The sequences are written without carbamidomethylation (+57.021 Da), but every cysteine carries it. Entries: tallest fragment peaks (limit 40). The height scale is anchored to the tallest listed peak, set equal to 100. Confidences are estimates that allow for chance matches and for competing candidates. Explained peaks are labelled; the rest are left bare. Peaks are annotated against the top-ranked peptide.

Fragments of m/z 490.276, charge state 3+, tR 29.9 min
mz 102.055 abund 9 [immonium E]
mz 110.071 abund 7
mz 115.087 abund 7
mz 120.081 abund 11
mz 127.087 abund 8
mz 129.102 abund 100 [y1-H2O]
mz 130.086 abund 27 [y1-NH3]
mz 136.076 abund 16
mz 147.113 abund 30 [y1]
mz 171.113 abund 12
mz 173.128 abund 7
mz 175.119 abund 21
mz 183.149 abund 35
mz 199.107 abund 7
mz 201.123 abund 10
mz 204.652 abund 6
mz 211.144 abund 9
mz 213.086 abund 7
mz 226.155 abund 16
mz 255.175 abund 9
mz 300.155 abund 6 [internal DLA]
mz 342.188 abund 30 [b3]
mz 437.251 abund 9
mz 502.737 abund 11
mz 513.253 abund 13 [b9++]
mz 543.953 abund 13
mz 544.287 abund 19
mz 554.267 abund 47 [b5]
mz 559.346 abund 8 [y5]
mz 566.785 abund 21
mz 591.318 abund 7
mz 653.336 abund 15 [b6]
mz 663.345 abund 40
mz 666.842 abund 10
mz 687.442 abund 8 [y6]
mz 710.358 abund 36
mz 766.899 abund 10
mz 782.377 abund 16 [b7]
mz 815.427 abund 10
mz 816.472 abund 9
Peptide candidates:
1. RANPDVEKDLAIK (0.50)
2. RANPDVEKDLALK (0.50)
Measured neutral mass: 1467.806 Da

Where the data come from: The origin of the sample is Moorella thermoacetica ATCC 39073. Proteins were cut into peptides with trypsin. Acquisition: HCD on Exactive Plus.